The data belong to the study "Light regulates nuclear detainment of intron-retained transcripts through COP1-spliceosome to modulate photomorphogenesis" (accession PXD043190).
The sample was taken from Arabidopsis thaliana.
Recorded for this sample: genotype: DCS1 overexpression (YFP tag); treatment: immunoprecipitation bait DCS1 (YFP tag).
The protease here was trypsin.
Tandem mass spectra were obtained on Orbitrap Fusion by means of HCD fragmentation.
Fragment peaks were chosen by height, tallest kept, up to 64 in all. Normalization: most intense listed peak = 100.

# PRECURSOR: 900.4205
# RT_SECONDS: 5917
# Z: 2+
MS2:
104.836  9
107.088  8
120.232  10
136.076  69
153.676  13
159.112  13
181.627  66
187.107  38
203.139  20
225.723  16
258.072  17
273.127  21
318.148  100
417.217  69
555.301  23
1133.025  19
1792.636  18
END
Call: SVMVVGVDDSEQSTYAL (probable, 90%)
Elemental formula: C76H122N18O30S
Calculated monoisotopic mass: 1798.8295 Da
Mass error: -1.7 ppm
Explained intensity: 63%
Backbone bonds with an ion: 4 of 16
Precursor neutral mass: 1798.826 Da
Specificity: one end was not made by the enzyme
Residues whose order the peaks leave open: S1-V2, V5-Y15, A16-L17
Identified fragments:
immonium Y 136.08
a2 159.11
b2 187.11
y2 203.14
b3 318.15
b4 417.22
b6-H2O 555.30